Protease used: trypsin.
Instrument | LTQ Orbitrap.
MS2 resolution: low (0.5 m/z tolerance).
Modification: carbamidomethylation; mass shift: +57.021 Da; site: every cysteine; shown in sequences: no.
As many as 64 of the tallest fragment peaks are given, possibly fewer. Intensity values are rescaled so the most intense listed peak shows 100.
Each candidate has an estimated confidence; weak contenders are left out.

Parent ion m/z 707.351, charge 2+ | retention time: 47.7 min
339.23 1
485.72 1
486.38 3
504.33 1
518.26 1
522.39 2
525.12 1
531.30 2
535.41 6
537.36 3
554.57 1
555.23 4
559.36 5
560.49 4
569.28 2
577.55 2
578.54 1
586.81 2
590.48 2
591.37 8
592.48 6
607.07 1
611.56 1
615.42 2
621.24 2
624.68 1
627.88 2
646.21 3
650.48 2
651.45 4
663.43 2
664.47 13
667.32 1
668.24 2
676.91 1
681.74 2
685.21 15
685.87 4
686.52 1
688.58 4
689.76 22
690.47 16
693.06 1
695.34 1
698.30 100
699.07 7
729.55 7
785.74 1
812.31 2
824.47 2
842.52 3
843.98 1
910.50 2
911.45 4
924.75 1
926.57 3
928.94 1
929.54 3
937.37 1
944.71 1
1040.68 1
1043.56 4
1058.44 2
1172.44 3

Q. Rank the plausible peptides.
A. QLENSLNEFGEK[Label:13C(6)] (99%)

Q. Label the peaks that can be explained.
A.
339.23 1 unassigned
485.72 1 unassigned
486.38 3 y4
504.33 1 unassigned
518.26 1 unassigned
522.39 2 unassigned
525.12 1 unassigned
531.30 2 unassigned
535.41 6 unassigned
537.36 3 unassigned
554.57 1 unassigned
555.23 4 b5-NH3
559.36 5 unassigned
560.49 4 unassigned
569.28 2 unassigned
577.55 2 unassigned
578.54 1 unassigned
586.81 2 unassigned
590.48 2 unassigned
591.37 8 unassigned
592.48 6 unassigned
607.07 1 unassigned
611.56 1 unassigned
615.42 2 y5
621.24 2 unassigned
624.68 1 unassigned
627.88 2 unassigned
646.21 3 unassigned
650.48 2 unassigned
651.45 4 unassigned
663.43 2 unassigned
664.47 13 unassigned
667.32 1 unassigned
668.24 2 unassigned
676.91 1 unassigned
681.74 2 unassigned
685.21 15 unassigned
685.87 4 unassigned
686.52 1 unassigned
688.58 4 unassigned
689.76 22 unassigned
690.47 16 unassigned
693.06 1 unassigned
695.34 1 unassigned
698.30 100 prec-H2O++
699.07 7 unassigned
729.55 7 y6
785.74 1 unassigned
812.31 2 unassigned
824.47 2 unassigned
842.52 3 y7
843.98 1 unassigned
910.50 2 unassigned
911.45 4 unassigned
924.75 1 unassigned
926.57 3 unassigned
928.94 1 unassigned
929.54 3 y8
937.37 1 unassigned
944.71 1 unassigned
1040.68 1 unassigned
1043.56 4 y9
1058.44 2 unassigned
1172.44 3 unassigned

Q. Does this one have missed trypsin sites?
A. No, none.

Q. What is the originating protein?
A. Threonine--tRNA ligase 1, cytoplasmic (Tars1, Q9D0R2), residues 517 to 528.

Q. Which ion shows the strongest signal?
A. m/z 698.30 is due to prec-H2O++, that is, the whole peptide after loss of water.